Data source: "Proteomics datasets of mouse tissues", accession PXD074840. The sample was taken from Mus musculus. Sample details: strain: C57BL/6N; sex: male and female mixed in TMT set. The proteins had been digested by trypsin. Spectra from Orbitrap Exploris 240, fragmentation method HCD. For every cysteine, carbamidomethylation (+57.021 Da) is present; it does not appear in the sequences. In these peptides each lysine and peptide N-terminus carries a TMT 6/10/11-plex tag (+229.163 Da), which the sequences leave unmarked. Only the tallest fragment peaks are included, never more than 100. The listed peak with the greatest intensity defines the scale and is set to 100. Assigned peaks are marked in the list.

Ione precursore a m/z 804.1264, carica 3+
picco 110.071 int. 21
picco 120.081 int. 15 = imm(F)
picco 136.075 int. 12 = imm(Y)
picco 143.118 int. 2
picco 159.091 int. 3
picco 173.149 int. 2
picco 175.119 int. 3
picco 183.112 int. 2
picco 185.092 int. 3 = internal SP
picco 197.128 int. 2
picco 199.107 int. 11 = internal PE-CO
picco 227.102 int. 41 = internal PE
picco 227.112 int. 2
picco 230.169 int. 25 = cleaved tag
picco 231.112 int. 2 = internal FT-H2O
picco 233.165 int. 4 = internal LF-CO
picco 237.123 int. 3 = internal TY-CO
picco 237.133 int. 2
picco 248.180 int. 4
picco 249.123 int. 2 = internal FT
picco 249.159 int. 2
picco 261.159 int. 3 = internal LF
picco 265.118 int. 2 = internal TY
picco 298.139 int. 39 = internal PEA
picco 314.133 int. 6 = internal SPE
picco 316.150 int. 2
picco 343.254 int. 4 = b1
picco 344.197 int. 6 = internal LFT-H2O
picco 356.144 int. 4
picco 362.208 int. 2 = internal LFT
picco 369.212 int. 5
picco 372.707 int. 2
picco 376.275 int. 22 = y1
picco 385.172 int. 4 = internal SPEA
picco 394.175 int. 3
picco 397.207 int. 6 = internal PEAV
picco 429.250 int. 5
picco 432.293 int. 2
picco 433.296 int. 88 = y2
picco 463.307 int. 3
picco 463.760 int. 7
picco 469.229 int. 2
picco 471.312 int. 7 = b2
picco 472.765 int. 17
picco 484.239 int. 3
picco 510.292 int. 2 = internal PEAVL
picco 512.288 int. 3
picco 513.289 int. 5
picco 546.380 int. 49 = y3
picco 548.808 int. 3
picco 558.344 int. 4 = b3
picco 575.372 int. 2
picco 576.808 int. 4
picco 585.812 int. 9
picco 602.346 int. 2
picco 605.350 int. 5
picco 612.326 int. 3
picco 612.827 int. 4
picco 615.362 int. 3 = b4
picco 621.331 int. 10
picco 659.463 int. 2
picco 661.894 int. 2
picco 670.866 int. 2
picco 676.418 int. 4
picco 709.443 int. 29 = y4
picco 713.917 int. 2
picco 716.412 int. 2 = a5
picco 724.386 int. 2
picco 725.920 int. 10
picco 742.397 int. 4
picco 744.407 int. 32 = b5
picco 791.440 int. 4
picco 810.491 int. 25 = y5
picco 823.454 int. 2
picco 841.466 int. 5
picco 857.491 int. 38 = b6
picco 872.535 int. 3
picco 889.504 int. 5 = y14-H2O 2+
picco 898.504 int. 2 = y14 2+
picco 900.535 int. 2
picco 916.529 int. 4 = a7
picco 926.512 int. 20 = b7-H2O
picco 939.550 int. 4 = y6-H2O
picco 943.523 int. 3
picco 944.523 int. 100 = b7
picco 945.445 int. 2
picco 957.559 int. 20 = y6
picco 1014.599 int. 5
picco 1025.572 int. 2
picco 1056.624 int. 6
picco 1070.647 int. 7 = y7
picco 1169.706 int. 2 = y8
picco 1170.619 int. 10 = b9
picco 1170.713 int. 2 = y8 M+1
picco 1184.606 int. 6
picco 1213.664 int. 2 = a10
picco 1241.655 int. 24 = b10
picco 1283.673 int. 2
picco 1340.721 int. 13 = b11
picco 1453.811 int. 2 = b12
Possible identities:
- LQSGELSPEAVLFTYLGK 99%
Chemical formula: C106[13C]8H182N22[15N]2O32
Calculated mass: 2409.3561 Da
Error: +0.5 ppm
Explained intensity: 76%
Cleavages seen: 16 of 17
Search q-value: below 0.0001
From protein: Fatty-acid amide hydrolase 1 (Faah, O08914)
Taxon: Mus musculus
Measured neutral mass: 2409.357 Da
Residues the ladder does not order: P8-E9
Looks chimeric with: RWLPAGDALLQMITIHLPSPVTAQK, 4+, precursor 804.47. Ions: 575.372 y3, 676.418 y4, 872.535 y6, 1025.572 b7, 1056.624 y8